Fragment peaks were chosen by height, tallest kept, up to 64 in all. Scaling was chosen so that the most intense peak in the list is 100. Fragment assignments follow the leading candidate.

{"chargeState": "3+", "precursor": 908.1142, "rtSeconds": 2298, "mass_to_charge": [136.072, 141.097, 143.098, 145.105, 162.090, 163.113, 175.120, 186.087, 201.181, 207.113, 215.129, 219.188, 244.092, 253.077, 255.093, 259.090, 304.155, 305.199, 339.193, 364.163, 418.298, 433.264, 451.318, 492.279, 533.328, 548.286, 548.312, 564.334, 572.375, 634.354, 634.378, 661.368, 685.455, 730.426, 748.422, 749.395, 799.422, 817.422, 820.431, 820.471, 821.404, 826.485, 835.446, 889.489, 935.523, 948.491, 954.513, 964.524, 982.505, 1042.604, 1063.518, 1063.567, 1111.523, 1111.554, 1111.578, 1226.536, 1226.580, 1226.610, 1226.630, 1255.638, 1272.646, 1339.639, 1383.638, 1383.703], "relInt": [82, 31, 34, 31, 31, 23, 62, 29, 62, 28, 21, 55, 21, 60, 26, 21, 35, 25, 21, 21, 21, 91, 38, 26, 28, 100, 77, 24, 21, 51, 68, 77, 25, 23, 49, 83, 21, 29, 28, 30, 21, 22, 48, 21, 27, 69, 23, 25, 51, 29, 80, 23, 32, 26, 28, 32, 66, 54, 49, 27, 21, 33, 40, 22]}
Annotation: 175.120 y1; 433.264 b1; 634.378 y6; 748.422 b4; 749.395 y7; 817.422 b5-H2O; 820.431 y8; 835.446 b5; 948.491 y9; 982.505 b6; 1063.518 y10; 1111.554 b7; 1226.580 y11; 1339.639 y12
Proposed peptide: (itraq8)-QDISSFESGQIYDQADAAGFIR
How sure: confident
Modifications: an iTRAQ 8-plex tag on the N-terminus
Monoisotopic mass: 2721.3189 Da
Mass error: +0.7 ppm
Backbone bonds with an ion: 13 of 21
Observed mass: 2721.321 Da
Stretches of unproven order: D2-S4, S8-Q10, A17-I21

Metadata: The biological material was derived from Arachis hypogaea. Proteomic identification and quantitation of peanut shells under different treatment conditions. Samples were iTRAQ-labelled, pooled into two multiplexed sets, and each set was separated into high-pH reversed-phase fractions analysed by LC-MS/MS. Recorded for this sample: run type: fraction series; material: shell; extract: high-pH reversed-phase peptide fraction; itraq channels: mixed treatment conditions. Proteins were subjected to digestion with trypsin. Instrument for these spectra: TripleTOF 5600.